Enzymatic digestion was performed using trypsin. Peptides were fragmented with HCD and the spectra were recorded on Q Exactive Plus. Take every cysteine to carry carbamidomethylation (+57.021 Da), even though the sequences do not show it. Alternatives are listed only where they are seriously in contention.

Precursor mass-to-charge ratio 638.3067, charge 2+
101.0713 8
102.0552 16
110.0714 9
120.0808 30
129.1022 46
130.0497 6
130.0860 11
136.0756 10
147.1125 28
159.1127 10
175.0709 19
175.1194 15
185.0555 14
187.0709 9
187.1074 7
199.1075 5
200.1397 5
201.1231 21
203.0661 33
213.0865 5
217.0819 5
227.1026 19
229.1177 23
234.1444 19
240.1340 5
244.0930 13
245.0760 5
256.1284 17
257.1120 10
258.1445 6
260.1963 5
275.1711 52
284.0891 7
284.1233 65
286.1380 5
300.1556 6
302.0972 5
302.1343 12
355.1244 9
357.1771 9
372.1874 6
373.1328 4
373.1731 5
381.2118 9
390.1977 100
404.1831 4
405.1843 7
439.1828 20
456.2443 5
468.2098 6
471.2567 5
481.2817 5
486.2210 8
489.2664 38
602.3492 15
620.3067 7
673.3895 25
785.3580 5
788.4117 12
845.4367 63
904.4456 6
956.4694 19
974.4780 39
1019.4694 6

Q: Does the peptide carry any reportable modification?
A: Yes, report deamidation on N10.

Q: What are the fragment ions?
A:
mz,ion
147.1125,y1
275.1711,y3
390.1977,y4
489.2664,y5
602.3492,y6
673.3895,y7
788.4117,y8
845.4367,y9
974.4780,y10
203.0661,b2
302.1343,b3
129.1022,y1-H2O
130.0860,y1-NH3
200.1397,y2-H2O
201.1231,y2-NH3
258.1445,y3-NH3
372.1874,y4-H2O
373.1731,y4-NH3
956.4694,y10-H2O
185.0555,b2-H2O
284.1233,b3-H2O
175.0709,a2
159.1127,int SV-CO
187.0709,int EG
187.1074,int SV
229.1177,int VE
244.0930,int GDA
284.0891,int EGD-H2O
286.1380,int VEG
300.1556,int DAL
302.0972,int EGD
357.1771,int GDAL
373.1328,int EGDA
102.0552,immonium E

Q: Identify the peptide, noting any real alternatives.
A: {"DSVEGDALVN(+0.98)GAK": "confident"}